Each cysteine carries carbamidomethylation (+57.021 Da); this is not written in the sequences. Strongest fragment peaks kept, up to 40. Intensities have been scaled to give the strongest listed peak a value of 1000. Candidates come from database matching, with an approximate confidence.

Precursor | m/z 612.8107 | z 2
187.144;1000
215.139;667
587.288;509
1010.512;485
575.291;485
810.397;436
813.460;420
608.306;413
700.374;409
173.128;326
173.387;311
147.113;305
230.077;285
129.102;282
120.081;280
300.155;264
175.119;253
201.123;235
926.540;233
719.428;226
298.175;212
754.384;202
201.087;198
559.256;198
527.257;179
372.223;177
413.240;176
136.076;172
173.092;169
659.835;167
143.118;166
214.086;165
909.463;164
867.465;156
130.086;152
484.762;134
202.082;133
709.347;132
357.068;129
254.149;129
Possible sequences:
1. DNFETVTVTAK 0.90
PTMs: none; Formula: C53H85N13O20; Precursor error: +2.8 ppm; Bond coverage: 3 of 10; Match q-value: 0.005
Peak labels: 147.113: y(1) +K, 719.428: y(7), 230.077: b(2) +DN, 129.102: y(1)-H2O, 130.086: y(1)-NH3, 201.123: y(2)-NH3, 202.082: a(2), 120.081: imm(F)

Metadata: Conditions of this sample: organism: human gut microbiota; material: fecal microbes (stool). Digest: trypsin. The instrument was Orbitrap Fusion, and the fragmentation method was HCD.